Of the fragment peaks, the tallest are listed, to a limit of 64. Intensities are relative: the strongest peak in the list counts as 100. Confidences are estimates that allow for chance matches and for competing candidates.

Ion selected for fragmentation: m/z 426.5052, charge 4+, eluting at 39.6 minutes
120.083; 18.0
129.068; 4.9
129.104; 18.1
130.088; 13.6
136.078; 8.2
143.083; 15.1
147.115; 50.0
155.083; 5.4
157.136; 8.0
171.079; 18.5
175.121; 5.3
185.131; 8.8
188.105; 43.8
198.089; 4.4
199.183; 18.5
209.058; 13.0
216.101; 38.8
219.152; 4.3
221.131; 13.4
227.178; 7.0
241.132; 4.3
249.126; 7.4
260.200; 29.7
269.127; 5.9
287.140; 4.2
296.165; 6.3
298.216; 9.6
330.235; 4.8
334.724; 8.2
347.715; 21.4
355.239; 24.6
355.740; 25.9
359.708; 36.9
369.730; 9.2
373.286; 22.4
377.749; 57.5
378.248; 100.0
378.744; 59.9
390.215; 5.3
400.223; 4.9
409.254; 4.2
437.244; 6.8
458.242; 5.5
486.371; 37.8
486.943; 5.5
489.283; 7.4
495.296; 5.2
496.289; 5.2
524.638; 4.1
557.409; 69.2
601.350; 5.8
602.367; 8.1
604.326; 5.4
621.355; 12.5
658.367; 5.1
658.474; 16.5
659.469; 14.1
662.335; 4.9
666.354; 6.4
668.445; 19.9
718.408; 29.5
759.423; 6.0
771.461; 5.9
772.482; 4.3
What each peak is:
175.12: y(1) +R
621.36: y(5)
718.41: y(6) +P
359.71: y(6) 2+
227.18: b(2) +II
298.22: b(3) +A
604.33: y(5)-NH3
219.15: b(4)-NH3 2+
199.18: a(2)
120.08: immonium F
136.08: immonium Y
Candidate: IIARPYLGTPGNFKR (0.90)
Modified residues: none; Chemical formula: C79H127N23O19; Explained intensity: 15%; Cleavages seen: 5 of 14; Source protein: Phosphopentomutase (deoB, A0AAW9JTJ2); Residues: 190-204; Organism: Carnobacterium maltaromaticum; Measured neutral mass: 1701.992 Da

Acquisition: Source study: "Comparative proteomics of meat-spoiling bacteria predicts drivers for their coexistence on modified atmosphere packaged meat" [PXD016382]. Experimental condition: material: bacterial cells; medium: meat simulation medium; time: exponential growth phase. The peptides result from digestion with trypsin. Instrument: Q Exactive HF-X; fragmentation: HCD.